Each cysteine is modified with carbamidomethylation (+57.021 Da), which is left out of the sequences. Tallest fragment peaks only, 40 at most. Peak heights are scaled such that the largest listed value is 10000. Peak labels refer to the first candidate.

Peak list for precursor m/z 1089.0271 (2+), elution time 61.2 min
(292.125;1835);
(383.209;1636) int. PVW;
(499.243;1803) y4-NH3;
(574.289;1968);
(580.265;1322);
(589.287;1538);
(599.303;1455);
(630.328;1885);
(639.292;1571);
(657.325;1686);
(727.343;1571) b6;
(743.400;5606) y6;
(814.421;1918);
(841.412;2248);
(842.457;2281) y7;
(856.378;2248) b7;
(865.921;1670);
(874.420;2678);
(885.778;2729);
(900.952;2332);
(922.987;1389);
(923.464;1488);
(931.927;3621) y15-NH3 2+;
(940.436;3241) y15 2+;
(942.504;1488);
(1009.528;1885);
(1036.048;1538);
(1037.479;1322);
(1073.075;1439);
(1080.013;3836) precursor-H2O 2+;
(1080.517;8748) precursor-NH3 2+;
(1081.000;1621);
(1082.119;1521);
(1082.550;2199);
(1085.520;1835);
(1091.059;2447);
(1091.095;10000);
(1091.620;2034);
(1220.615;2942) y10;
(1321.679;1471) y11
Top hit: TPVWNEETQSYVLNFHGR (good, 90%)
Matched intensity: 40%
Cleavages seen: 6 of 17
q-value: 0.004

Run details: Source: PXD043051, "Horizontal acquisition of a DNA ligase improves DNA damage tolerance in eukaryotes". The sample was prepared from Adineta vaga. Experimental condition: material: whole animal soluble protein extract. Proteolysis was carried out with trypsin. Mass spectrometer: timsTOF Pro.